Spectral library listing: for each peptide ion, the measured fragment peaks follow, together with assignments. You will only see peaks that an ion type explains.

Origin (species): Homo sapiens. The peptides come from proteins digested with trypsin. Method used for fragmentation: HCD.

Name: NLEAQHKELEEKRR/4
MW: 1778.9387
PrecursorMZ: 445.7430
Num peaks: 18
101.072 9 Imm-Q
102.056 13 Imm-E
110.072 100 Imm-H
175.119 27 y1
200.140 77 a2
228.135 11 b2
230.161 33 y3++
294.683 6 y4++
408.900 19 y9+++
415.746 16 y6++
442.228 14 internal LEAQ
475.264 67 y11+++
480.263 28 y7++
518.278 58 y12+++
544.320 36 y8++
555.972 18 y13+++
612.841 48 y9++
668.354 7 y10-NH3++
Match confidence: 99%

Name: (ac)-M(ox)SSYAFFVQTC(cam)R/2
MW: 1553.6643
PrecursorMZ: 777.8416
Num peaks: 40
120.081 24 Imm-F
133.044 6 Imm-C(cam)
136.076 28 Imm-Y
175.120 27 y1
213.087 14 b2-CH4SO
223.108 5 internal SY-CO
251.103 6 internal SY
259.076 32 b2-H2O
262.086 6 internal TC(cam)
277.086 8 b2
295.145 7 internal FF
300.119 5 b3-CH4SO
318.124 7 y2-NH3
335.150 8 y2
336.123 5 a3
346.107 42 b3-H2O
364.118 35 b3
366.182 10 internal AFF
419.172 6 y3-NH3
436.198 23 y3
499.188 9 a4
509.171 24 b4-H2O
527.184 18 b4
534.220 6 b5-CH4SO
546.246 7 y4-H2O
547.228 12 y4-NH3
564.257 37 y4
580.208 6 b5-H2O
598.217 18 b5
646.297 5 y5-NH3
663.325 44 y5
745.289 5 b6
793.375 5 y6-NH3
810.395 69 y6
940.442 5 y7-NH3
957.463 100 y7
1028.500 85 y8
1191.564 50 y9
1278.594 37 y10
1365.627 20 y11
Match confidence: 99%

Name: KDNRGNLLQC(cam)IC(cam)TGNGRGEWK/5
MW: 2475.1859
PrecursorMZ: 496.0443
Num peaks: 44
171.076 9 b3-NH3++
234.091 16 internal C(cam)T-CO
242.151 5 internal LQ
244.129 4 b2
246.127 18 internal C(cam)I-CO
262.085 8 internal C(cam)T
274.121 4 internal C(cam)I
316.165 7 y2-NH3
333.192 31 y2
343.173 9 b6++
347.193 5 b9+++
391.202 16 b7-NH3++
399.714 46 b7++
447.743 10 b8-NH3++
452.225 21 y8++
456.256 55 b8++
502.749 44 y9++
511.774 18 b9-NH3++
519.254 4 y4
520.290 56 b9++
544.264 3 b14+++
573.760 9 y10-H2O++
574.253 16 y10-NH3++
582.765 100 y10++
591.294 5 b10-H2O++
591.790 11 b10-NH3++
600.300 24 b10++
639.306 8 y11++
685.335 7 b6
719.323 4 y12++
732.382 8 y6
770.427 6 a7
781.393 5 b7-NH3
798.421 15 b7
846.419 8 y7
883.507 4 a8
885.433 3 y8-H2O
886.417 9 y8-NH3
903.442 36 y8
911.504 22 b8
987.465 5 y9-NH3
1004.492 16 y9
1039.564 10 b9
1164.518 5 y10
Match confidence: 99%